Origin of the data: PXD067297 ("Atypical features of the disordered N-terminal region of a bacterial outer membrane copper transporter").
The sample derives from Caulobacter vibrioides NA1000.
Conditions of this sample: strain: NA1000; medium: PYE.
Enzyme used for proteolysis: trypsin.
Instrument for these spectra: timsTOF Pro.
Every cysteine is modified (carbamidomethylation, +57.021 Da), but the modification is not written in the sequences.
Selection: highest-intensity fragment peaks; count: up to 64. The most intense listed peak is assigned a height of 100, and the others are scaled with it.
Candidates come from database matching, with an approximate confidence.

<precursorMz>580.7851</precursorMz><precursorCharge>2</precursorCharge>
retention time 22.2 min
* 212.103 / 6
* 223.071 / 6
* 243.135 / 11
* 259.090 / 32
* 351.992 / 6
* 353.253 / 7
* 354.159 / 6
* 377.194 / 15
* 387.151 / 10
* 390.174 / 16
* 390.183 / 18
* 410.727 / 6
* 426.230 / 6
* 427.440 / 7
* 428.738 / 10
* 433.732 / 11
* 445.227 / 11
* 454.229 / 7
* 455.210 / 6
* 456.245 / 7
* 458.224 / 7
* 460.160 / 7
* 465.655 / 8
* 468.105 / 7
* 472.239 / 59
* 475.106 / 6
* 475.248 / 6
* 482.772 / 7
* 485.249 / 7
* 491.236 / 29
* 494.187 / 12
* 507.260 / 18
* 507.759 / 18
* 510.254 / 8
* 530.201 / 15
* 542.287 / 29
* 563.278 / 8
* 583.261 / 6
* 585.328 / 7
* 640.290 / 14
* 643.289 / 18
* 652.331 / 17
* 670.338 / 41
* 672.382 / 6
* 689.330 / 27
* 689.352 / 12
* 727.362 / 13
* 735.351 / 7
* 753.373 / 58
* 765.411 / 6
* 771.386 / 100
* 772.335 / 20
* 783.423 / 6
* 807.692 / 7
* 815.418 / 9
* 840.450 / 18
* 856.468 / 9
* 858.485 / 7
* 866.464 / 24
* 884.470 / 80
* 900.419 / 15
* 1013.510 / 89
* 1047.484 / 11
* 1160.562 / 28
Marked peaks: y3+ 390.183; y4+ 491.236; y6+ 689.330; y9+ 1047.484; b4+ 472.239; b6+ 670.338; b7+ 771.386; b8+ 884.470; b9+ 1013.510; b9++ 507.260; y2-H2O+ 259.090; b4-H2O+ 454.229; b4-NH3+ 455.210; b6-H2O+ 652.331; b7-H2O+ 753.373; b7-H2O++ 377.194; b8-H2O+ 866.464; b8-H2O++ 433.732; precursor+ 1160.562; int LE 243.135; int TTLE 445.227; b9++ 13C 507.759
Call: LKDDPTTLEE (0.99)
Calculated monoisotopic mass: 1159.5608 Da
Share of listed intensity explained: 64%
Cleavages seen: 6 of 9
From protein: RNA polymerase sigma factor RpoH (rpoH, B8H3C3)
Taxon: Caulobacter vibrioides
Observed mass: 1159.556 Da